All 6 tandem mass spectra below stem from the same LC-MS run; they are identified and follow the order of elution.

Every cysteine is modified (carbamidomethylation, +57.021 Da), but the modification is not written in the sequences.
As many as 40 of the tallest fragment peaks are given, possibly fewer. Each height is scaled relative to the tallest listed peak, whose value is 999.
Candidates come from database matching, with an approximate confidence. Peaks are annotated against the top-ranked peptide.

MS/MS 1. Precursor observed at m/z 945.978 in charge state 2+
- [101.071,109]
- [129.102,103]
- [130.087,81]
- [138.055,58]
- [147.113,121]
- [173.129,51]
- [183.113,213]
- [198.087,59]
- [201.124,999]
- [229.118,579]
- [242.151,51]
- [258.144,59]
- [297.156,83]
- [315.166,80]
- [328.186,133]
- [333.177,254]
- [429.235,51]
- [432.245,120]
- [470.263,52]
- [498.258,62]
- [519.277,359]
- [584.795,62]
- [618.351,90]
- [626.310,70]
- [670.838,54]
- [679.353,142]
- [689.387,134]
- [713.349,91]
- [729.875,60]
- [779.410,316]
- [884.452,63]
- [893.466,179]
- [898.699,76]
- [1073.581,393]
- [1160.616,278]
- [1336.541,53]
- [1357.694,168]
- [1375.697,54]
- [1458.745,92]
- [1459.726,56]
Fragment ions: {"y1": 147.113, "y3": 333.177, "y4": 432.245, "y5": 519.277, "y6": 618.351, "y7": 689.387, "y11": 1073.581, "b2": 229.118, "y1-H2O": 129.102, "y1-NH3": 130.087, "y2-H2O": 258.144, "y3-H2O": 315.166, "a2": 201.124, "internal IQ": 242.151, "Q immonium": 101.071}
Candidate: DIQMTQTPSSLAVSVGEK
Probability correct: 0.90
Calculated monoisotopic mass: 1889.9404 Da
Bond coverage: 8 of 17
Observed mass: 1889.941 Da

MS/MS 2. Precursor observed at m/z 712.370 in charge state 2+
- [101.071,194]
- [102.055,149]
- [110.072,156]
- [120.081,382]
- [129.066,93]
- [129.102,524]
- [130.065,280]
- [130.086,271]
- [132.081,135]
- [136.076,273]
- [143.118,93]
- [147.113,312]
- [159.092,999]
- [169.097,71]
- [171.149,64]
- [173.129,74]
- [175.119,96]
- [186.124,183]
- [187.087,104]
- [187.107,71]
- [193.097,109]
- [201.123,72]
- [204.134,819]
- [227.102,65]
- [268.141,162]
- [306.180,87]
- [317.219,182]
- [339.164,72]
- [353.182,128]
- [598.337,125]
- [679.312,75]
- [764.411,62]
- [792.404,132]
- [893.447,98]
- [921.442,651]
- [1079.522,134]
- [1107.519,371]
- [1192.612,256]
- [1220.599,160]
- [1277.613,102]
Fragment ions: {"y1": 147.113, "y2": 204.134, "y3": 317.219, "b2": 268.141, "b6": 679.312, "b7": 792.404, "b8": 921.442, "b9": 1107.519, "b10": 1220.599, "b11": 1277.613, "y1-H2O": 129.102, "y1-NH3": 130.086, "y2-H2O": 186.124, "y2-NH3": 187.107, "a8": 893.447, "a9": 1079.522, "a10": 1192.612, "internal PE": 227.102, "Q immonium": 101.071, "E immonium": 102.055, "W immonium": 159.092}
Candidate: (-17.03)-QRPEQGLEWIGK
Probability correct: 0.99
Calculated monoisotopic mass: 1422.7256 Da
Bond coverage: 7 of 11
Observed mass: 1422.725 Da

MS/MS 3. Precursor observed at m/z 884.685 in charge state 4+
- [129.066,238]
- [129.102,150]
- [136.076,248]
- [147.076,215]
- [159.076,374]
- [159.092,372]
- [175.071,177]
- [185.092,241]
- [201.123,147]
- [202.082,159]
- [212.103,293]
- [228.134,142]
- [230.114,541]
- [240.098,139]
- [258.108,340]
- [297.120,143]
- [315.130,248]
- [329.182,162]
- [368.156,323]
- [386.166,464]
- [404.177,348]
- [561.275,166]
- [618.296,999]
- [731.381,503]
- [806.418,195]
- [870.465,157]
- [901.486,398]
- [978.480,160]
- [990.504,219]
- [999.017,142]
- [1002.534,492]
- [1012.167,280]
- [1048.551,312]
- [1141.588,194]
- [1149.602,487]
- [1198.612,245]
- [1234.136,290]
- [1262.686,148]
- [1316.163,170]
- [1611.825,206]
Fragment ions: {"y5": 561.275, "y6": 618.296, "y7": 731.381, "y9": 901.486, "y10": 1002.534, "y11": 1149.602, "y12": 1262.686, "y15": 1611.825, "y15^2": 806.418, "y16^2": 870.465, "y18^2": 999.017, "y19^2": 1048.551, "y20^2": 1141.588, "y21^2": 1198.612, "y22^2": 1234.136, "b2": 175.071, "b5": 404.177, "y18-NH3^2": 990.504, "b3-H2O": 258.108, "b4-H2O": 315.130, "b5-H2O": 386.166, "a2": 147.076, "internal GA": 129.066, "internal TG": 159.076, "internal VT": 201.123, "internal SN": 202.082, "internal TGA-H2O": 212.103, "internal VQ": 228.134, "internal TGA": 230.114, "internal TGAV": 329.182, "Y immonium": 136.076, "W immonium": 159.092}
Candidate: SSTGAVTTSNYANWVQEKPDHLFTGLIGGTNNR
Probability correct: 0.99
Calculated monoisotopic mass: 3534.7128 Da
Bond coverage: 16 of 32
Observed mass: 3534.711 Da

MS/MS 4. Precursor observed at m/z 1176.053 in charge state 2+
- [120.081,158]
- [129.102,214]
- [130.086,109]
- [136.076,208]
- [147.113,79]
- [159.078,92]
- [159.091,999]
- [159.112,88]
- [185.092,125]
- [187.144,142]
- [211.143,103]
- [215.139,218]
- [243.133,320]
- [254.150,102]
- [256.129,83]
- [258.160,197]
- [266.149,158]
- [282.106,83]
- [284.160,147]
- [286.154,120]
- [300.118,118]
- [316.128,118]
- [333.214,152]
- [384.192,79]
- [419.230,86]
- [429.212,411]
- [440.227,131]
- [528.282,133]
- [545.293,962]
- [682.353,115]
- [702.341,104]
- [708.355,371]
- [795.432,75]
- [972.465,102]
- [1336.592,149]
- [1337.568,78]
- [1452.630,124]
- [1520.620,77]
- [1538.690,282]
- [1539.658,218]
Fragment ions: {"y1": 147.113, "y3": 333.214, "y5": 545.293, "y6": 708.355, "y8": 972.465, "y12": 1336.592, "b2": 243.133, "b3": 429.212, "b4": 528.282, "y1-H2O": 129.102, "y1-NH3": 130.086, "b6-H2O": 682.353, "b7-H2O": 795.432, "a2": 215.139, "internal WV-CO": 258.160, "internal PDS-H2O": 282.106, "internal WV": 286.154, "internal PDS": 300.118, "internal EW": 316.128, "Y immonium": 136.076, "W immonium": 159.091}
Candidate: LEWVATISDGGSYTYYPDSVK
Probability correct: 0.99
Calculated monoisotopic mass: 2350.1005 Da
Bond coverage: 9 of 20
Observed mass: 2350.091 Da

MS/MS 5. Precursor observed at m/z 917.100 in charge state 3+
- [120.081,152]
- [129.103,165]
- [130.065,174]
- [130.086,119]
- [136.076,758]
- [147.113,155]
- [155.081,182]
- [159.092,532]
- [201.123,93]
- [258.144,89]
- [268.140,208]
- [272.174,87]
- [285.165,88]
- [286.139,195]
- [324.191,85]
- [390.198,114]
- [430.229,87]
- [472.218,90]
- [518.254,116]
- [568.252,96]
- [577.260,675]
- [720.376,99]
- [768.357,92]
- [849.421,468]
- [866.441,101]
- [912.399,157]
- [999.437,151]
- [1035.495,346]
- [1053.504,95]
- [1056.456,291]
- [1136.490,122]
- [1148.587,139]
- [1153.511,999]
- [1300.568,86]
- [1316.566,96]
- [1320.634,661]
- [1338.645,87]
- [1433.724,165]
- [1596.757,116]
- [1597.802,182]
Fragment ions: {"y1": 147.113, "y3": 390.198, "y6": 768.357, "y8": 912.399, "y9": 999.437, "y10": 1056.456, "y11": 1153.511, "y11^2": 577.260, "y12": 1316.566, "b2": 268.140, "b7": 720.376, "b8": 849.421, "b9": 1035.495, "b9^2": 518.254, "b10": 1148.587, "b12": 1320.634, "b13": 1433.724, "y1-H2O": 129.103, "y1-NH3": 130.086, "y2-H2O": 258.144, "y11-NH3": 1136.490, "y11-H2O^2": 568.252, "internal PG": 155.081, "internal IGD": 286.139, "internal WIGD": 472.218, "Y immonium": 136.076, "W immonium": 159.092}
Candidate: (-17.03)-QRPGQGLEWIGDIYPGSGSTNYNEK
Probability correct: 0.99
Calculated monoisotopic mass: 2748.2780 Da
Bond coverage: 14 of 24
Observed mass: 2748.278 Da

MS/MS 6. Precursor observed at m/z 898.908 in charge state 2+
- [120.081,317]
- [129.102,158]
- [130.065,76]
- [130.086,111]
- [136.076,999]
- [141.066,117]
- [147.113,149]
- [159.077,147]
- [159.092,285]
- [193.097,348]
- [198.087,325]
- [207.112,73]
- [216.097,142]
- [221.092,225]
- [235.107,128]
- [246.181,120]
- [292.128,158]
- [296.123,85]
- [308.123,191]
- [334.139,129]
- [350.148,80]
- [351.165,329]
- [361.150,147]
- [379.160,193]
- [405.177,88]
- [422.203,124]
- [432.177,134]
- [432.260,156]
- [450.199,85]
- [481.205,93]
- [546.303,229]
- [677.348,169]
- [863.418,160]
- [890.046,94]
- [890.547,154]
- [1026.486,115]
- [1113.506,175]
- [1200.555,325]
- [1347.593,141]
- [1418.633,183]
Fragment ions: {"y1": 147.113, "y2": 246.181, "y3": 432.260, "y4": 546.303, "y5": 677.348, "y6": 863.418, "y7": 1026.486, "y8": 1113.506, "y9": 1200.555, "y10": 1347.593, "y11": 1418.633, "b2": 159.077, "b3": 216.097, "b4": 379.160, "b5": 450.199, "y1-H2O": 129.102, "y1-NH3": 130.086, "b2-H2O": 141.066, "b3-H2O": 198.087, "b4-H2O": 361.150, "a4": 351.165, "a5": 422.203, "internal GY-CO": 193.097, "internal YA-CO": 207.112, "internal GY": 221.092, "internal YA": 235.107, "internal GYA": 292.128, "internal SGY": 308.123, "internal YW": 350.148, "F immonium": 120.081, "Y immonium": 136.076, "W immonium": 159.092}
Candidate: ASGYAFSSYWMNWVK
Probability correct: 0.99
Calculated monoisotopic mass: 1795.8028 Da
Bond coverage: 13 of 14
Observed mass: 1795.801 Da

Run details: Digestion enzyme: trypsin. For these measurements the instrument was Q Exactive HF and fragmentation was done by HCD.